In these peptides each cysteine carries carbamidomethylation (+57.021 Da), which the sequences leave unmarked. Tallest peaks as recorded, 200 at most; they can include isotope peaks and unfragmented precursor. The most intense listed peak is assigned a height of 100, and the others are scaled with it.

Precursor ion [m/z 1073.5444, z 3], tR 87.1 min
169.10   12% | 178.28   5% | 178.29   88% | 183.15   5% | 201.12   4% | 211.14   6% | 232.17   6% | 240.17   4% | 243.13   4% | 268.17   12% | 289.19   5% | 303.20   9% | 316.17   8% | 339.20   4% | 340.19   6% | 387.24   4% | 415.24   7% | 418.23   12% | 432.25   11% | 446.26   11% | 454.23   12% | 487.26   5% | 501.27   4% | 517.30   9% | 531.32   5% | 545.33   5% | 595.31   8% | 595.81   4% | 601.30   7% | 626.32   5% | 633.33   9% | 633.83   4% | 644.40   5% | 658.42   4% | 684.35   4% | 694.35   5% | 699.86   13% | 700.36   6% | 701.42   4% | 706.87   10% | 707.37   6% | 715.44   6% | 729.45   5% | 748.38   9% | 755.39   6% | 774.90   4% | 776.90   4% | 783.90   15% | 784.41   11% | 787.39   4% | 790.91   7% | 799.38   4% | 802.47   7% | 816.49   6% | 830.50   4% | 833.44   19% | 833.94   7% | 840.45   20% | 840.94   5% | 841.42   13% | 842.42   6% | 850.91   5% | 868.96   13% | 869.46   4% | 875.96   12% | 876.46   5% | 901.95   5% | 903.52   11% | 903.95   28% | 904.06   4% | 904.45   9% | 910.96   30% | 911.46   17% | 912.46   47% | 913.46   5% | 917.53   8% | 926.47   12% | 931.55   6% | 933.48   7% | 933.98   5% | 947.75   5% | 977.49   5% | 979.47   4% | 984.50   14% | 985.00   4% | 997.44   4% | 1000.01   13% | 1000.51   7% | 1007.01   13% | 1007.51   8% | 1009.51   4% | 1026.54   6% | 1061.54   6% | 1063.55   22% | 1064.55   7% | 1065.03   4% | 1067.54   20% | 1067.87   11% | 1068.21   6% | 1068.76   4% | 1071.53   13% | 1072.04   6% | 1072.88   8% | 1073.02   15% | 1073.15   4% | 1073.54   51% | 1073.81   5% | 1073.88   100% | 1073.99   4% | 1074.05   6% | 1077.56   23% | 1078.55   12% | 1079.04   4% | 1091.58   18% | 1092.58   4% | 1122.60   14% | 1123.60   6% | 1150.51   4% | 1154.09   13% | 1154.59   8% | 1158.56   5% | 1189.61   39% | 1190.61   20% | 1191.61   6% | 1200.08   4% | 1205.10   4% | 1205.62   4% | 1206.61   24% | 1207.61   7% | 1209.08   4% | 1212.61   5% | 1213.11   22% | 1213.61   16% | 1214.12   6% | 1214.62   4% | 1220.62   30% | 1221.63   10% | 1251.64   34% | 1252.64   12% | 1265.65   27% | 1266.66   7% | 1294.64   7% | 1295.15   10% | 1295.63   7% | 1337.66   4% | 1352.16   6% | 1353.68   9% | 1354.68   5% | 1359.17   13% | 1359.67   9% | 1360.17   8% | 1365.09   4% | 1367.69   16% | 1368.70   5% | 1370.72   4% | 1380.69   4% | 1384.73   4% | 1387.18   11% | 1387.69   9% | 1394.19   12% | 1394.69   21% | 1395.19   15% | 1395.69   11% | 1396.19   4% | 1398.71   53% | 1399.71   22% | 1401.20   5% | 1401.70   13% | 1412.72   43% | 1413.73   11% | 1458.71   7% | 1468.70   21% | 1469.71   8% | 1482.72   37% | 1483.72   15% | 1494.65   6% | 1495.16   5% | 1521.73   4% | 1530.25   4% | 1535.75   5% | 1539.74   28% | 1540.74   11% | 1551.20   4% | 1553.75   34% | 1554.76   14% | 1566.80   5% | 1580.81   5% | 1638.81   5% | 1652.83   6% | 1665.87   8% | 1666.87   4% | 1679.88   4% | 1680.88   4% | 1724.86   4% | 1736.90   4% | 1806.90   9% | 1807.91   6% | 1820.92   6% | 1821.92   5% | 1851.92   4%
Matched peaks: no assignments
Suggested sequence: unassigned
Observed mass: 3217.611 Da

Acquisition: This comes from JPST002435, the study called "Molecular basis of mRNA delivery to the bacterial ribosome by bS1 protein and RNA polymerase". organism=Escherichia coli. Whole-cell cross-linking of E. coli, RpoB pull-down, digestion, peptide size-exclusion chromatography fractionation; LC-MS/MS on Orbitrap Fusion Lumos. Experimental condition: fraction: peptide SEC fraction 5. Enzyme used for proteolysis: trypsin. The fragmentation method was HCD, and the measurements were made on Orbitrap Fusion Lumos.